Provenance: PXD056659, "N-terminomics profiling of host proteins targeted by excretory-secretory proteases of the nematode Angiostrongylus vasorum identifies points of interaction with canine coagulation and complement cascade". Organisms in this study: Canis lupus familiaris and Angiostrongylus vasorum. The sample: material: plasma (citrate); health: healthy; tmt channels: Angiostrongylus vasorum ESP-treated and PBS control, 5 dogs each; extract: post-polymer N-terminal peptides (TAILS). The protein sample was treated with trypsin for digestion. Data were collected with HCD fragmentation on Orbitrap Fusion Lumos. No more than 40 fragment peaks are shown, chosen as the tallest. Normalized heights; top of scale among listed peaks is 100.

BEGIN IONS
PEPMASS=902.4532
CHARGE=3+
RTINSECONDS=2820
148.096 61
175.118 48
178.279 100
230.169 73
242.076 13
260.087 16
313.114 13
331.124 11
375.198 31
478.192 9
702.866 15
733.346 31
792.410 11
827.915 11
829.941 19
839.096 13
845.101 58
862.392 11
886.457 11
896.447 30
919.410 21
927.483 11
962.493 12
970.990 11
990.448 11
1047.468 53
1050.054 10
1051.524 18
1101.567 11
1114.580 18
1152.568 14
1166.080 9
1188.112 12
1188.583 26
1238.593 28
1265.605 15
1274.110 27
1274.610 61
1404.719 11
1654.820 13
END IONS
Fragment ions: y1+ = 175.12, y3+ = 375.20, y7+ = 733.35, y8+ = 862.39, y9+ = 919.41, y10+ = 990.45, y11+ = 1047.47, y12+ = 1404.72, y12++ = 702.87, y14+ = 1654.82, y14++ = 827.92, y16++ = 1050.05, y17++ = 1114.58, y18++ = 1188.11, y20+++ = 845.10, b3+ = 260.09, b4+ = 331.12, b5+ = 478.19, b8+ = 1051.52, b11++ = 829.94, b19++ = 1166.08, b3-H2O+ = 242.08, b4-H2O+ = 313.11, p-H2O+++ = 896.45, cleaved tag = 230.17
ID: GDSAFESK(+229.16)SYK(+229.16)GAGEAGTEAER, probability 0.99
Calculated mass: 2704.3346 Da; Precursor error: +1.2 ppm; Intensity explained: 58%; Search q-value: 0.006; Protein: Fibrinogen alpha chain (FGA, A0A8I3NBI4); Measured neutral mass: 2704.338 Da; Order not shown by the fragments: G1-D2, S7-K8, S9-Y10, A16-E19, A20-E21